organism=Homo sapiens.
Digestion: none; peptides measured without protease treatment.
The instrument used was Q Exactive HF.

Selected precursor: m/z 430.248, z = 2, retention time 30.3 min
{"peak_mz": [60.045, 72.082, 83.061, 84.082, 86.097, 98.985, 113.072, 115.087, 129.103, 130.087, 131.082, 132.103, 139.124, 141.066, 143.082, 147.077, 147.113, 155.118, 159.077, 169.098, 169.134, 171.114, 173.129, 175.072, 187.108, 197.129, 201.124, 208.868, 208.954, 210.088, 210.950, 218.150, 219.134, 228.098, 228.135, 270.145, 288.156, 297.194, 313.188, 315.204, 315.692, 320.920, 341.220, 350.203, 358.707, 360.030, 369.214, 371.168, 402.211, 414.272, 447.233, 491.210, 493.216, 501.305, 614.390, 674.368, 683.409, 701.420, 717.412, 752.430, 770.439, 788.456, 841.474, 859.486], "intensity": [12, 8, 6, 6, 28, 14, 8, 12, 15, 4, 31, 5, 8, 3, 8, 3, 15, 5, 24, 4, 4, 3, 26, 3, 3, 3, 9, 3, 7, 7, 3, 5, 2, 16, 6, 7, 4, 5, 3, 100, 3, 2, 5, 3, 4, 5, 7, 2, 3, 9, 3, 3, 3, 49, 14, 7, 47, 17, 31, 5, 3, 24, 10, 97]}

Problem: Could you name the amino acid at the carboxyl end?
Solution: It is lysine (K).

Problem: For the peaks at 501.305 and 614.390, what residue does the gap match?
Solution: Gap 113.085: leucine or isoleucine (L/I), residue mass 113.084.

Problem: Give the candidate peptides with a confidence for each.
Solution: ASSISVPAK
Chance of being right: 0.99

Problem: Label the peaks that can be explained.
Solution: 60.05 is S immonium, 72.08 is V immonium, 84.08 is K-NH3 immonium, 86.10 is L/I immonium, 129.10 is y1-H2O, 130.09 is y1-NH3, 131.08 is a2, 141.07 is b2-H2O, 147.08 is internal SS-CO, 147.11 is y1, 159.08 is b2, 169.10 is internal PA, 169.13 is internal VP-CO, 175.07 is internal SS, 187.11 is internal SV, 197.13 is internal VP, 201.12 is y2-NH3, 218.15 is y2, 228.10 is b3-H2O, 270.15 is internal SSI-H2O, 288.16 is internal SSI, 297.19 is y3-H2O, 315.20 is y3, 414.27 is y4, 501.31 is y5, 614.39 is y6, 683.41 is y7-H2O, 701.42 is y7, 770.44 is y8-H2O, 788.46 is y8, 859.49 is prec

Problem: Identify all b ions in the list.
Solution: b2.